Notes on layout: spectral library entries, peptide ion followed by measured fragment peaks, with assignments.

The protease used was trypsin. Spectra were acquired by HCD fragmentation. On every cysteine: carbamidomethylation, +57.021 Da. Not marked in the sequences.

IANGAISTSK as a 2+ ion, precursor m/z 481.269
[147.112,21] "y1"
[147.122,2]
[148.022,2]
[155.162,2]
[157.133,73] "a2"
[169.061,2]
[172.071,11] "NG internal"
[172.136,2]
[178.133,3]
[183.113,2] "IS-H2O internal"
[185.128,56] "b2"
[201.123,27] "IS internal"
[212.248,2]
[215.114,3]
[221.166,2]
[223.155,35]
[226.083,3]
[229.117,6]
[234.144,16] "y2"
[235.106,3]
[237.123,14]
[243.108,30] "ANG internal"
[246.181,4]
[251.150,16]
[258.144,4]
[269.124,12]
[272.170,4]
[276.156,2]
[297.119,12]
[299.171,4] "b3"
[307.239,2]
[311.170,3]
[312.156,3]
[314.146,3] "ANGA internal"
[335.192,21] "y3"
[336.117,5]
[356.193,10] "b4"
[357.192,3]
[359.171,4]
[371.193,3]
[380.702,3]
[386.211,4]
[404.214,5] "y4-H2O"
[404.729,2]
[407.198,3]
[422.223,67] "y4"
[432.525,3]
[449.213,5]
[467.180,3]
[487.261,14]
[534.265,3]
[535.309,38] "y5"
[538.239,3]
[544.282,3]
[586.263,6]
[588.308,26]
[598.281,3]
[606.347,20] "y6"
[633.330,6]
[653.333,3]
[663.366,44] "y7"
[671.342,19]
[697.327,4]
[710.336,15]
[735.345,15]
[742.381,4]
[759.403,4] "y8-H2O"
[760.388,15] "y8-NH3"
[777.408,100] "y8"
[824.429,4]
[831.418,27] "y9-NH3"
[848.445,83] "y9"
[859.421,5]
[938.455,4]
P(correct): 99%

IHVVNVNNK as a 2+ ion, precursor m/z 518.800
[147.113,3] "y1"
[149.045,9]
[159.113,14]
[166.061,15]
[167.055,23]
[178.133,2]
[187.108,8]
[209.140,5]
[214.118,3]
[221.084,1]
[223.063,4]
[223.155,6] "a2"
[225.043,3]
[226.118,3]
[234.123,11]
[237.134,6]
[239.094,8]
[244.129,2] "y2-NH3"
[251.150,28] "b2"
[261.156,4] "y2"
[281.050,9]
[283.030,2]
[299.061,100]
[313.186,5] "VVN internal"
[326.965,1]
[341.145,1]
[344.976,26]
[350.218,10] "b3"
[358.172,2] "y3-NH3"
[359.028,14]
[375.197,6] "y3"
[415.036,21]
[450.245,2] "HVVN internal"
[453.743,2] "y8-NH3++"
[462.255,14] "y8++"
[474.266,3] "y4"
[549.316,2]
[563.333,1] "b5"
[571.286,1] "y5-NH3"
[588.309,5] "y5"
[662.395,2] "b6"
[667.310,3]
[670.352,2] "y6-NH3"
[687.377,13] "y6"
[689.345,7]
[696.324,3]
[753.342,13]
[769.417,2] "y7-NH3"
[780.393,1]
[786.446,18] "y7"
[788.419,8]
[852.411,9]
P(correct): 99%